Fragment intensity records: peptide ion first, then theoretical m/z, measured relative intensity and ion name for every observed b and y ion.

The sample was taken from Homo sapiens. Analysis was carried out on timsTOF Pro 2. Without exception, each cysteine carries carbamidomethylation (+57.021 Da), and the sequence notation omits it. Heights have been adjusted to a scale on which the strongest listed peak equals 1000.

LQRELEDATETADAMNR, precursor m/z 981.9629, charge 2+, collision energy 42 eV
491.239 <977> y4
884.447 <250> b7
1079.479 <1000> y10
1185.575 <295> b10
1565.675 <250> y14

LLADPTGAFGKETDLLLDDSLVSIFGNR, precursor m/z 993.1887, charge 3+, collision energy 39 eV
289.162 <345> y2
298.213 <95> b3
346.183 <207> y3
413.239 <207> b4
493.252 <431> y4
606.336 <457> y5
611.340 <474> b6
668.349 <767> y12++
668.361 <207> b7
693.368 <896> y6
708.854 <526> b14++
739.398 <207> b8
765.396 <328> b15++
792.436 <405> y7
821.938 <448> b16++
878.480 <535> b17++
886.467 <267> b9
905.520 <457> y8
943.488 <224> b10
992.552 <491> y9
993.507 <1000> b19++
1037.023 <405> b20++
1071.583 <86> b11
1093.565 <310> b21++
1107.579 <354> y10
1120.084 <86> y20++
1143.099 <95> b22++
1186.615 <190> b23++
1222.606 <86> y11
1234.637 <354> y23++
1283.163 <336> y24++
1335.690 <310> y12
1340.677 <95> y25++
1376.195 <95> y26++
1448.774 <319> y13
1529.785 <86> b15
1642.869 <86> b16

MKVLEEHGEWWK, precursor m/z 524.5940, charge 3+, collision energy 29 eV
260.143 <580> b2
333.192 <802> y2
359.211 <593> b3
421.701 <667> y6++
519.271 <457> y3
527.255 <185> b9++
550.743 <296> y8++
607.285 <642> y9++
648.314 <543> y4
656.820 <827> y10++
705.336 <136> y5
720.867 <284> y11++
842.394 <346> y6
971.437 <407> y7
1053.503 <284> b9
1100.480 <1000> y8
1213.564 <469> y9
1312.632 <432> y10

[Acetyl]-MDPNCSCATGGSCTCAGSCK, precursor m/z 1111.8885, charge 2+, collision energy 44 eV
307.143 <658> y2
394.175 <152> y3
451.197 <1000> y4
500.181 <544> b4
522.234 <380> y5
660.212 <354> b5
682.265 <544> y6
747.244 <279> b6
783.312 <620> y7
907.274 <684> b7
943.343 <152> y8
978.311 <165> b8
1030.375 <291> y9
1079.359 <975> b9
1087.396 <696> y10
1144.418 <354> y11
1193.402 <253> b11
1245.466 <367> y12
1316.503 <291> y13
1476.533 <456> y14
1563.565 <607> y15

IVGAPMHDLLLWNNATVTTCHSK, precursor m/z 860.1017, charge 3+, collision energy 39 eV
213.160 <286> b2
270.181 <1000> b3
341.218 <428> b4
367.169 <264> y6++
371.204 <967> y3
411.202 <527> b8++
416.703 <527> y7++
467.227 <417> y8++
467.744 <593> b9++
502.745 <637> y9++
524.286 <330> b10++
531.234 <571> y4
559.767 <626> y10++
569.312 <121> b6
580.828 <549> b11++
616.788 <121> y11++
632.282 <846> y5
673.868 <110> b12++
706.370 <945> b7
709.828 <802> y12++
730.890 <472> b13++
733.330 <615> y6
766.370 <747> y13++
787.911 <505> b14++
821.397 <242> b8
822.912 <110> y14++
823.430 <253> b15++
832.398 <769> y7
873.953 <692> b16++
933.446 <659> y8
934.482 <483> b9
936.967 <385> y16++
1004.483 <923> y9
1005.497 <264> y17++
1047.566 <791> b10
1071.017 <110> y18++
1118.526 <791> y10
1119.543 <615> y19++
1155.062 <659> y20++
1160.650 <472> b11
1173.080 <132> b21++
1183.573 <626> y21++
1216.596 <583> b22++
1232.569 <110> y11
1233.107 <110> y22++
1346.729 <121> b12
1418.648 <396> y12
1460.772 <176> b13
1531.732 <110> y13
1574.815 <110> b14

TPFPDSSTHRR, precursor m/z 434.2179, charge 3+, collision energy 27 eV
175.119 <43> y1
285.167 <89> y4++
328.683 <53> y5++
331.220 <104> y2
346.176 <48> b3
372.199 <481> y6++
429.712 <190> y7++
468.279 <159> y3
478.239 <1000> y8++
551.773 <394> y9++
558.256 <96> b5
569.327 <48> y4
600.299 <118> y10++
656.359 <65> y5
743.391 <104> y6
858.418 <41> y7
955.470 <86> y8

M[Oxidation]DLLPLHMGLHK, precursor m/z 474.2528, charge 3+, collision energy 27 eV
263.070 <773> b2
361.692 <894> y6++
376.154 <849> b3
397.256 <788> y3
454.277 <515> y4
466.760 <864> y8++
523.302 <651> y9++
585.318 <1000> y5
637.358 <348> y11++
722.377 <894> y6
835.461 <167> y7
932.513 <167> y8